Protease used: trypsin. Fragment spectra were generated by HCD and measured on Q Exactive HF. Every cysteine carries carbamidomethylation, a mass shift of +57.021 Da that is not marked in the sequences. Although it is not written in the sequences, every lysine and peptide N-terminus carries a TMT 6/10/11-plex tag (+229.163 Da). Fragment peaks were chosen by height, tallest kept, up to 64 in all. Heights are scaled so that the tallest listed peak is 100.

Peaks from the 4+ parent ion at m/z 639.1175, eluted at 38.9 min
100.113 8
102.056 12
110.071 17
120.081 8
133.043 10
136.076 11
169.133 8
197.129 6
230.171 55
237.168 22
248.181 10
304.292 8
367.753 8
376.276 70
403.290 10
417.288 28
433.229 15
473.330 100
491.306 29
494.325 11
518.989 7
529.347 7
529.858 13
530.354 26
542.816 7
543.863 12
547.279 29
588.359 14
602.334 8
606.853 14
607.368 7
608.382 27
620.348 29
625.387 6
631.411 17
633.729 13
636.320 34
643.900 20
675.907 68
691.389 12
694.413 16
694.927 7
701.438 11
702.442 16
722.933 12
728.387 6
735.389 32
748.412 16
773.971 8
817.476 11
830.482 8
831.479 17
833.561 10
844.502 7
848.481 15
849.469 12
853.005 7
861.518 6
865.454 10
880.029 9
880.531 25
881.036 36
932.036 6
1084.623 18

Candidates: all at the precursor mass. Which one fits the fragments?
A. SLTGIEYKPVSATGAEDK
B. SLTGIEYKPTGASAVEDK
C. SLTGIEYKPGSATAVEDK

Pick A, SLTGIEYKPVSATGAEDK.

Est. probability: 99%
Peak identities:
376.276,y1 +K
491.306,y2 +D
620.348,y3 +E
691.389,y4 +A
748.412,y5 +G
849.469,y6 +T
602.334,y10^2
588.359,b4
701.438,b5 +I
830.482,b6 +E
675.907,b8^2 +YK
773.971,b10^2 +PV
817.476,b11^2 +S
853.005,b12^2 +A
932.036,b14^2 +TG
844.502,b12-NH3^2
102.056,immonium E
136.076,immonium Y
230.171,cleaved tag